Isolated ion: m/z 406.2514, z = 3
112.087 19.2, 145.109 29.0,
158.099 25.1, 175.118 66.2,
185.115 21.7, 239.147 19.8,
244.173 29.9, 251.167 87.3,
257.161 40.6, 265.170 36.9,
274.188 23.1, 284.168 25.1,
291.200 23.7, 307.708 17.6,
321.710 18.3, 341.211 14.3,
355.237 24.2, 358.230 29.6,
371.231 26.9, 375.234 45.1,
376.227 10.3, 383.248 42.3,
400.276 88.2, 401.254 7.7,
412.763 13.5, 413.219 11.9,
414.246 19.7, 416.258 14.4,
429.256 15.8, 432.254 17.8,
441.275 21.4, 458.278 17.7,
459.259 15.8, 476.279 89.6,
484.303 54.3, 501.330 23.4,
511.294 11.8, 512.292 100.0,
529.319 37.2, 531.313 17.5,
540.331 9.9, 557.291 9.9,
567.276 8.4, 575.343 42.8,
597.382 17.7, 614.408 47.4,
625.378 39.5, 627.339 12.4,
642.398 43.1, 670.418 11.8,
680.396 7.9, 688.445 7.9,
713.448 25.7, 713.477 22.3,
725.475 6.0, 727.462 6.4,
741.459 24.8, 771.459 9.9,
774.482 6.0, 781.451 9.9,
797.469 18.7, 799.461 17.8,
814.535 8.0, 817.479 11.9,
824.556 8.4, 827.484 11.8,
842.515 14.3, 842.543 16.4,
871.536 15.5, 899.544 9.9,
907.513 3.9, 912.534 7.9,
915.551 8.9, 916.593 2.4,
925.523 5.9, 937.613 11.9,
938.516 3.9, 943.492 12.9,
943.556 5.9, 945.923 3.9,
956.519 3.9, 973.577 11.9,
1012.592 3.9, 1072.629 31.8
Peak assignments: {"y1": 175.12, "y2": 274.19, "y3": 375.23, "y4": 476.28, "y5": 575.34, "y6": 688.45, "y7": 817.48, "y8": 973.58, "b2": 400.28, "b3": 529.32, "b4": 642.40, "b4^2+": 321.71, "b6": 842.52, "b7": 943.56, "y2-NH3": 257.16, "y4-H2O": 458.28, "y4-NH3": 459.26, "y6-H2O": 670.42, "y7-H2O": 799.46, "b2-NH3": 383.25, "b3-NH3": 512.29, "b4-NH3": 625.38, "b6-H2O^2+": 412.76, "a3": 501.33, "a4": 614.41, "imm(R-NH3)": 112.09, "tag ion": 145.11}
Peptide candidates:
* [+144.1021]-VREIVTTVR, high, 99%
Mods: an iTRAQ 4-plex tag on the N-terminus; Molecular formula: C50[13C]3H97N16[15N]O15; Calculated mass: 1215.7421 Da; Precursor error: -8.0 ppm; Intensity explained: 49%; Backbone bonds with an ion: 8 of 8; Protein: Histidinol dehydrogenase (hisD, A0A2W1KGX4); Location: 33-41; Protein's organism: Acidithiobacillus ferrooxidans

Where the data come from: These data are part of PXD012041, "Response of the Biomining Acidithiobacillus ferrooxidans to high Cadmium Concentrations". Sampled organism(s): Acidithiobacillus ferrooxidans ATCC 53993. Experimental condition: strain: ATCC 53993; material: cells; itraq mix: control (114), adapted to 100 mM CdSO4 (115), 60 min shock in 75 mM CdSO4 (116). Protein cleavage by trypsin. MS instrument: TripleTOF 5600.